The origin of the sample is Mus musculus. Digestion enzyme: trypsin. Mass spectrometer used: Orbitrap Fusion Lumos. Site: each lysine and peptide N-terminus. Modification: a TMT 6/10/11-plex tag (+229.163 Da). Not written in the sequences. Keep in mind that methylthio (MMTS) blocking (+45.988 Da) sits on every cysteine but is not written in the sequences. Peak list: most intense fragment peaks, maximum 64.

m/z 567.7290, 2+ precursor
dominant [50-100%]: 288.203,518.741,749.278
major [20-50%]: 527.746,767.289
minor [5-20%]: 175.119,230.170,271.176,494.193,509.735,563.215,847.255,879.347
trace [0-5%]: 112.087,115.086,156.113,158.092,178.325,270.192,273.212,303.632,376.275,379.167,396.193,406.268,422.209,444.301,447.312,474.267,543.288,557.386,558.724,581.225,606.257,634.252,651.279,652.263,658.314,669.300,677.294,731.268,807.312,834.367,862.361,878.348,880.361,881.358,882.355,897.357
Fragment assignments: y1 175.119, y2 288.203, y4 474.267, b1 379.167, b2 494.193, b5 847.255, y1-NH3 158.092, y2-H2O 270.192, y2-NH3 271.176, y5-H3PO4 543.288, y6-H3PO4 658.314, b3-H3PO4 563.215, b4-H3PO4 634.252, b5-H3PO4 749.278, b6-H3PO4 862.361, parent-H3PO4++ 518.741, parent-H2O++ 558.724, imm(R-NH3) 112.087, cleaved tag 230.170
Sequences that fit:
1) CDS(+79.97)ADLR | 99%
Modifications: phosphorylation on S3 | Formula: C38[13C]4H73N11[15N]O18PS2 | Theoretical neutral mass: 1133.4449 Da | Precursor mass error: -1.3 ppm | Share of listed intensity explained: 75% | Cleavages seen: 5 of 6 | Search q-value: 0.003 | Protein: Bcl-2-associated transcription factor 1 (Bclaf1, Q8K019) | Organism: Mus musculus | Neutral mass: 1133.443 Da | Residues whose order the peaks leave open: A4-D5